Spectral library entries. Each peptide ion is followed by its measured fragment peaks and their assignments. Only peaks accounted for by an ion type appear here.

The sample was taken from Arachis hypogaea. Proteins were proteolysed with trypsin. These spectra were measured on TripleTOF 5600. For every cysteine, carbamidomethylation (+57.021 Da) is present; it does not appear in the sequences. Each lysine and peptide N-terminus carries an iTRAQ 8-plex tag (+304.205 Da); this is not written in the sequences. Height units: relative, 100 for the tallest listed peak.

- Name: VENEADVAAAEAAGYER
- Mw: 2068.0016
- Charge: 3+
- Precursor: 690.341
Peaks
136.075 (Intensität 52) "imm Y"
175.118 (Intensität 71) "y1"
201.087 (Intensität 16) "int(EA)"
244.093 (Intensität 18) "int(EN)"
272.123 (Intensität 18) "int(AAE)"
287.135 (Intensität 19) "y2-NH3"
304.165 (Intensität 32) "y2"
305.211 (Intensität 46) "intact tag"
404.280 (Intensität 81) "b1"
524.245 (Intensität 35) "y4"
533.325 (Intensität 53) "b2"
595.289 (Intensität 52) "y5"
647.361 (Intensität 35) "b3"
666.323 (Intensität 63) "y6"
776.409 (Intensität 18) "b4"
795.364 (Intensität 46) "y7"
847.430 (Intensität 18) "b5"
866.388 (Intensität 50) "y8"
937.430 (Intensität 41) "y9"
944.460 (Intensität 15) "b6-H2O"
962.481 (Intensität 100) "b6"
1008.469 (Intensität 26) "y10"
1061.550 (Intensität 26) "b7"
1132.577 (Intensität 18) "b8"
Estimated confidence: 0.99

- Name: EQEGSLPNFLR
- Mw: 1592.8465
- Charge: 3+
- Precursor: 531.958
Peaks
158.093 (Intensität 21) "y1-NH3"
175.119 (Intensität 45) "y1"
406.258 (Intensität 17) "a1"
434.251 (Intensität 100) "b1"
534.323 (Intensität 27) "a2"
549.314 (Intensität 26) "y4"
562.320 (Intensität 34) "b2"
629.333 (Intensität 12) "y5-NH3"
646.366 (Intensität 70) "y5"
663.367 (Intensität 29) "a3"
748.367 (Intensität 19) "b4"
817.409 (Intensität 18) "b5-H2O"
835.411 (Intensität 17) "b5"
Estimated confidence: 0.99

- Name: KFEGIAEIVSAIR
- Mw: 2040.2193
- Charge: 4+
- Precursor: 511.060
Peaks
175.116 (Intensität 29) "y1"
271.173 (Intensität 15) "y2-NH3"
305.212 (Intensität 20) "intact tag"
359.242 (Intensität 12) "y3"
446.271 (Intensität 100) "y4"
545.341 (Intensität 57) "y5"
658.415 (Intensität 29) "y6"
692.414 (Intensität 28) "b7(2+)"
737.506 (Intensität 26) "b1"
787.475 (Intensität 17) "y7"
840.480 (Intensität 9) "y8-H2O"
1013.619 (Intensität 24) "b3"
1070.625 (Intensität 66) "b4"
1155.723 (Intensität 37) "a5"
1183.714 (Intensität 40) "b5"
1254.760 (Intensität 32) "b6"
Estimated confidence: 0.99

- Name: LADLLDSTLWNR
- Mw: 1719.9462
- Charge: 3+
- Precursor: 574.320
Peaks
158.090 (Intensität 13) "y1-NH3"
159.093 (Intensität 35) "imm W"
175.116 (Intensität 65) "y1"
272.132 (Intensität 25) "y2-NH3"
305.212 (Intensität 37) "intact tag"
418.297 (Intensität 37) "b1"
458.223 (Intensität 18) "y3-NH3"
475.232 (Intensität 20) "y3"
588.323 (Intensität 35) "y4"
604.373 (Intensität 100) "b3"
717.448 (Intensität 39) "b4"
776.403 (Intensität 33) "y6"
891.438 (Intensität 39) "y7"
945.537 (Intensität 13) "b6"
Estimated confidence: 0.99